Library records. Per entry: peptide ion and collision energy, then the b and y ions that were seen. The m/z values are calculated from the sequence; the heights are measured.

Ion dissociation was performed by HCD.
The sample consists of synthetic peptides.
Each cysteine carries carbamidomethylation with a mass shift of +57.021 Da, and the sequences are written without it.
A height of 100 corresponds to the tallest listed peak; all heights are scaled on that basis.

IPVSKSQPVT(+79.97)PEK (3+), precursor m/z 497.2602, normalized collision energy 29
147.113	26	y1
187.108	2	y3 2+
211.144	14	b2
373.208	53	y3
375.675	16	y6 2+
547.268	7	y9 2+
554.222	5	y4
590.784	51	y10 2+
688.845	100	y12 2+
740.430	2	b7
750.343	49	y6
965.434	19	y8
1180.561	9	y10

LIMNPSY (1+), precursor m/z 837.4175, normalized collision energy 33
182.081	3	y1
227.175	39	b2
269.113	17	y2
358.216	8	b3
366.166	100	y3
472.259	8	b4
480.209	12	y4
569.312	2	b5

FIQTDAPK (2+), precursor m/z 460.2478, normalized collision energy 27
147.113	3	y1
244.166	16	y2
261.160	17	b2
315.203	10	y3
330.172	3	y6 2+
386.714	5	y7 2+
389.218	3	b3
430.230	5	y4
531.277	22	y5
659.336	100	y6
772.420	13	y7

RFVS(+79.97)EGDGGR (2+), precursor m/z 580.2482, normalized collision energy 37
175.119	34	y1
232.140	1	y2
289.162	100	y3
304.177	5	b2
403.245	8	b3
404.189	3	y4
461.210	17	y5

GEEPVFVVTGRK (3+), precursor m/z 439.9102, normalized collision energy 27
147.113	2	y1
187.071	68	b2
231.145	2	y4 2+
280.679	6	y5 2+
316.114	6	b3
330.214	6	y6 2+
360.235	10	y3
403.748	25	y7 2+
453.282	16	y8 2+
461.283	34	y4
501.808	100	y9 2+
512.235	1	b5
560.352	58	y5
566.330	28	y10 2+
659.304	3	b6
659.420	30	y6
758.372	1	b7
806.488	45	y7
905.557	6	y8

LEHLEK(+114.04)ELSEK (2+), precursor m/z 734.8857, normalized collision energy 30
147.113	11	y1
243.134	3	b2
276.155	7	y2
363.187	14	y3
380.193	39	b3
476.271	8	y4
493.277	8	b4
605.314	7	y5
613.822	100	y9 2+
622.320	10	b5
678.344	21	y10 2+
847.452	13	y6
864.457	6	b6
976.495	27	y7
993.500	8	b7
1089.579	29	y8
1106.584	7	b8
1193.616	4	b9
1226.638	9	y9
1322.659	2	b10

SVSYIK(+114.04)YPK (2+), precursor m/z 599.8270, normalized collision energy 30
147.113	8	y1
187.108	43	b2
244.166	20	y2
274.140	13	b3
381.729	4	y5 2+
407.229	23	y3
437.203	4	b4
463.261	2	y6 2+
506.777	5	y7 2+
649.367	42	y4
762.451	44	y5
925.514	25	y6
1012.546	100	y7

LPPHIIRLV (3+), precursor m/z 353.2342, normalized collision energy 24
118.086	3	y1
211.144	3	b2
375.753	29	y6 2+
387.271	2	y3
424.279	45	y7 2+
445.256	2	b4
472.806	100	y8 2+
500.355	9	y4
613.440	13	y5
750.498	6	y6
847.551	3	y7

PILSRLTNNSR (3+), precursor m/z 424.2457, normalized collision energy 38
175.119	57	y1
211.144	13	b2
262.151	12	y2
376.194	4	y3
430.738	3	y7 2+
474.254	18	y8 2+
490.237	12	y4
530.797	100	y9 2+
587.339	80	y10 2+
591.284	26	y5
704.369	32	y6

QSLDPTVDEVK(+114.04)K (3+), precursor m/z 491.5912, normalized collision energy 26
147.113	5	y1
216.098	3	b2
329.182	2	b3
366.698	11	y5 2+
389.251	19	y2
416.232	12	y6 2+
444.209	17	b4
466.756	2	y7 2+
488.319	20	y3
515.282	60	y8 2+
541.262	5	b5
572.796	12	y9 2+
629.338	2	y10 2+
642.309	33	b6
663.830	3	b11 2+
732.389	100	y5
741.378	6	b7
831.457	26	y6
856.405	4	b8
932.505	4	y7
985.447	2	b9
1029.557	2	y8

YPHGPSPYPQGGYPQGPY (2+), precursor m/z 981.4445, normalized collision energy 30
182.081	2	y1
261.123	2	b2
279.134	54	y2
336.155	43	y3
398.182	4	b3
455.204	2	b4
464.214	4	y4
561.267	100	y5
619.783	5	b12 2+
639.289	13	b6
701.315	7	b13 2+
724.330	6	y6
736.341	5	b7
749.841	2	b14 2+
813.870	2	b15 2+
838.373	1	y8
842.381	4	b16 2+
899.405	19	b8
996.457	2	b9
1063.484	8	y10
1124.516	7	b10
1181.537	4	b11
1238.559	10	b12
1323.600	1	y12
1401.622	42	b13
1626.734	4	b15
1683.755	4	b16